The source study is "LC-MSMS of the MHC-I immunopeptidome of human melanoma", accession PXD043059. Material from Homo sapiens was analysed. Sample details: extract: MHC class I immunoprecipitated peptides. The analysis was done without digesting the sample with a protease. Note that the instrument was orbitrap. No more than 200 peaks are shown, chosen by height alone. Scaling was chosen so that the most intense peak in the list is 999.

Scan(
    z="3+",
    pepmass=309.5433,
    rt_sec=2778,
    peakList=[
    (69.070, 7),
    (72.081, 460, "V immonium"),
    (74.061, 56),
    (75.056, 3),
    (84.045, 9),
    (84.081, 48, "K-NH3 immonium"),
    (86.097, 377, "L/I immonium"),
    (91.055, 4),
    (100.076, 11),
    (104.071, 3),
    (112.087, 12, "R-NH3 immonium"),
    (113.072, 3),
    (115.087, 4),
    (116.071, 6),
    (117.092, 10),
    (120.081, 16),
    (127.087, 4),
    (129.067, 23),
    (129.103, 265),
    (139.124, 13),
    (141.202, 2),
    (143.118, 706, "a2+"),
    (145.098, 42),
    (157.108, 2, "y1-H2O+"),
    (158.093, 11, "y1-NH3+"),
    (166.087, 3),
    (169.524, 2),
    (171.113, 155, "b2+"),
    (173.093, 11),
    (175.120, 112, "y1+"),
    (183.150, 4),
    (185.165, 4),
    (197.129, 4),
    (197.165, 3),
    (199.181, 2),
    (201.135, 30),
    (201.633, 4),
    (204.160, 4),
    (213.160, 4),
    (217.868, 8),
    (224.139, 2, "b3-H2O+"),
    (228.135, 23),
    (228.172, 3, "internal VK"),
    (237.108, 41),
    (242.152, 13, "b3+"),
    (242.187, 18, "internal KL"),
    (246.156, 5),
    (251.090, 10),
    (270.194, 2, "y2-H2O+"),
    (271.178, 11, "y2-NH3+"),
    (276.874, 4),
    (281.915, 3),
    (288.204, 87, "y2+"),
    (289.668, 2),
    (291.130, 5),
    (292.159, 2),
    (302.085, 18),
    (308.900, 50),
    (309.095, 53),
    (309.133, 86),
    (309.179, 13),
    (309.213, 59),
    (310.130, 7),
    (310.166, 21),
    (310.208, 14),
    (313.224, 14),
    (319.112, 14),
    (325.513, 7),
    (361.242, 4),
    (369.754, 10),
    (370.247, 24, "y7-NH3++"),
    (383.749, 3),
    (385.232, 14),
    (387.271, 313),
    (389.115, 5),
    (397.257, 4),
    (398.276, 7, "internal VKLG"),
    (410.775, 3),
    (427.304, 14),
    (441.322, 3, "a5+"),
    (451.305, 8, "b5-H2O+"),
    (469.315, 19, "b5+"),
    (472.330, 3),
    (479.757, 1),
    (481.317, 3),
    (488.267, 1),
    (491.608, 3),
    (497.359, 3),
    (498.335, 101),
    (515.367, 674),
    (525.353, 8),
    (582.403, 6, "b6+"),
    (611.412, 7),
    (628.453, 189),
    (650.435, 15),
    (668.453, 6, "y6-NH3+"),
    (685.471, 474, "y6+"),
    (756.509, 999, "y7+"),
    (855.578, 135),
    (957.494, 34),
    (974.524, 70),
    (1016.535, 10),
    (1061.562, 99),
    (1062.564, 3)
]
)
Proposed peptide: VAAVKLGLR
Confidence: strong
Formula: C42H79N13O10
Monoisotopic mass: 925.6073 Da
Explained intensity: 57%
Cleavages seen: 6 of 8
Species: Homo sapiens
Neutral mass: 925.608 Da